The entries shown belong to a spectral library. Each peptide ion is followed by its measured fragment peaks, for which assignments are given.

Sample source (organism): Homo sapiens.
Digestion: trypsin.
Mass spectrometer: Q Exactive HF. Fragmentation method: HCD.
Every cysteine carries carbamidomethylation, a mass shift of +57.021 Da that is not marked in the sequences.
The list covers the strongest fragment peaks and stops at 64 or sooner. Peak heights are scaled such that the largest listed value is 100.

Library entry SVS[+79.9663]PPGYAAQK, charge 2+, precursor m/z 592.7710
110.072	4	?
112.051	32	?
120.081	33	?
129.103	15	y1-H2O
130.087	5	y1-NH3
136.062	39	?
136.076	19	imm Y
137.690	3	?
139.087	19	?
147.113	11	y1
152.057	71	?
159.113	22	a2
166.073	3	?
167.056	4	?
167.082	24	?
171.113	3	?
175.119	7	?
187.108	12	b2
221.085	5	?
239.095	12	?
248.161	6	?
256.130	11	b3-H3PO4
264.135	13	?
272.088	3	?
275.172	4	y2
283.145	19	?
285.010	15	?
288.203	3	?
299.062	10	?
302.860	5	?
311.139	3	?
312.050	5	?
330.060	6	?
353.182	5	b4-H3PO4
354.106	10	b3
355.070	96	?
367.695	12	y7++
373.081	11	?
415.037	4	?
416.222	26	y8++
423.342	5	?
437.616	3	?
450.733	100	y9-H3PO4++
500.267	7	y10-H3PO4++
517.734	4	?
526.249	5	?
534.760	12	?
534.807	8	?
535.299	3	?
543.783	19	precursor-H3PO4++
543.812	60	?
583.752	6	?
637.332	13	y6
666.224	3	?
673.364	3	?
685.331	4	?
734.384	47	y7
747.243	3	?
755.753	5	?
756.247	7	?
831.438	30	y8
839.464	3	?
900.458	9	y9-H3PO4
998.432	3	y9
Reliability: high

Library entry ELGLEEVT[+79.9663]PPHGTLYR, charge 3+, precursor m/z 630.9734
112.051	21	?
116.071	19	?
133.086	16	?
136.062	24	?
143.118	36	int LG-CO
152.057	34	?
166.087	75	?
171.113	20	int LG
175.119	14	y1
181.097	9	?
185.093	11	?
197.129	17	?
215.139	100	a2
225.124	21	b2-H2O
230.085	23	?
233.132	7	?
241.082	8	int EE-H2O
243.134	29	b2
247.111	64	?
254.114	15	?
254.150	14	?
259.093	16	int EE
272.124	11	?
282.145	8	b3-H2O
300.156	29	b3
302.862	24	?
360.195	12	?
367.234	30	?
373.701	11	y6++
385.245	8	?
394.059	15	?
395.229	16	b4-H2O
407.115	9	?
441.198	9	?
470.754	89	y8++
512.273	47	y9-H3PO4++
523.104	8	?
561.807	27	y10-H3PO4++
573.778	27	?
582.783	100	?
592.601	10	?
595.975	9	?
609.337	14	y5
617.323	21	?
626.830	9	?
666.312	23	y11-H2O++
675.314	15	y11++
681.845	36	?
690.851	33	y12-H3PO4++
717.431	9	?
730.834	26	y12-H2O++
740.339	15	?
746.394	11	y6
775.902	34	y14-H3PO4++
776.404	35	y14-H3PO4++ iso1
815.407	12	?
824.891	13	y14++
825.392	17	y14++ iso1
843.448	18	y7
864.433	10	?
940.501	49	y8
1023.539	7	y9-H3PO4
1231.724	19	?
1231.822	8	?
Reliability: high

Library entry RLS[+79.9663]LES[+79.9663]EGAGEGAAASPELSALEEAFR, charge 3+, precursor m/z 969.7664
120.081	9	imm F
126.055	7	?
136.062	10	?
138.055	10	?
168.066	9	?
175.119	9	y1
199.108	7	int PE-CO
204.087	18	?
227.103	15	int PE
228.134	6	?
230.114	31	int AAS
244.093	9	int GEG
258.109	7	int EGA
274.092	9	?
302.865	29	?
314.135	8	int SPE
340.186	9	int PEL
423.458	10	?
532.242	6	?
536.224	8	?
551.306	6	?
575.779	6	?
596.256	9	b11-H3PO4++
624.767	34	b12-H3PO4++
631.325	44	y11++
646.817	10	?
651.311	12	y5
660.284	25	b13-H3PO4++
673.756	14	b12++
674.840	8	y12++
675.343	9	y12++ iso1
682.333	7	?
695.805	17	b14-H3PO4++
700.267	6	b13-H2O++
709.275	9	b13++
709.346	6	?
731.322	8	b15-H3PO4++
736.289	6	?
764.394	19	y6
766.336	6	?
774.838	6	b16-H3PO4++
835.432	17	y7
920.965	21	?
922.464	32	y8
931.436	13	?
1011.421	7	?
1035.546	15	y9
1068.547	11	?
1103.417	9	b9
1121.539	6	?
1129.612	7	?
1191.506	6	b11-H3PO4
1230.666	12	?
1261.644	100	y11
1289.483	7	b11
1291.112	7	?
1348.676	39	y12
1396.628	7	?
1418.536	7	?
1419.715	23	y13
1490.742	17	y14
1628.633	15	b16-H2O
2081.633	9	?
2372.232	14	?
Reliability: high